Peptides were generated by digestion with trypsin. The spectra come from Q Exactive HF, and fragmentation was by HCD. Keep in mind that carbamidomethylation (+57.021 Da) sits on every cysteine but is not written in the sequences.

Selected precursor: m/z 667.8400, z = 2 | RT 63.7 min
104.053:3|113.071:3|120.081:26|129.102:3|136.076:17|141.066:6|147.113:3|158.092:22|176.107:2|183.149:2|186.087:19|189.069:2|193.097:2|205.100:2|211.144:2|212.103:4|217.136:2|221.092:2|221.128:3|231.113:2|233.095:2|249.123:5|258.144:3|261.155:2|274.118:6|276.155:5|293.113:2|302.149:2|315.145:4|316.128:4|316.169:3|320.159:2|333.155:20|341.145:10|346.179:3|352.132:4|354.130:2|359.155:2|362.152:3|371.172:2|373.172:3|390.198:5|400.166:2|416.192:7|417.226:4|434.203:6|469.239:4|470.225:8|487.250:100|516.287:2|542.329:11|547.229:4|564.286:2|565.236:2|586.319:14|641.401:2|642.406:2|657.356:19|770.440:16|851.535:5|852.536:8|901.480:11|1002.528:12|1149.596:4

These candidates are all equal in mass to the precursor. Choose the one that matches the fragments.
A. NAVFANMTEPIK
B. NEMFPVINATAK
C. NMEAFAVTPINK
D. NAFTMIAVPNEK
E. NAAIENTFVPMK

It is D, NAFTMIAVPNEK.

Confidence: high, 99%
Peak labels: 487.250 y4, 120.081 imm. F, 158.092 a2, 333.155 b3, 657.356 y6, 186.087 b2, 770.440 y7, 586.319 y5, 1002.528 y9, 901.480 y8, 341.145 internal-PNE, 470.225 y4-NH3, 416.192 b4-H2O, 434.203 b4, 390.198 y3, 249.123 internal-FT, 276.155 y2, 469.239 y4-H2O, 212.103 internal-PN, 316.128 b3-NH3, 1149.596 y10, 547.229 b5-H2O, 315.145 b3-H2O, 104.053 imm. M, 258.144 y2-H2O, 129.102 y1-H2O, 316.169 internal-MIA, 221.128 internal-FT-CO, 346.179 internal-TMI, 373.172 y3-NH3, 147.113 y1, 233.095 internal-TM, 231.113 internal-FT-H2O, 320.159 internal-AFT, 302.149 internal-AFT-H2O, 205.100 internal-TM-CO
Probable second peptide in the scan: MGYEPIVPALNK (2+), giving 189.069 b2, 261.155 y2, 352.132 b3, 542.329 y5, 641.401 y6, 851.535 y8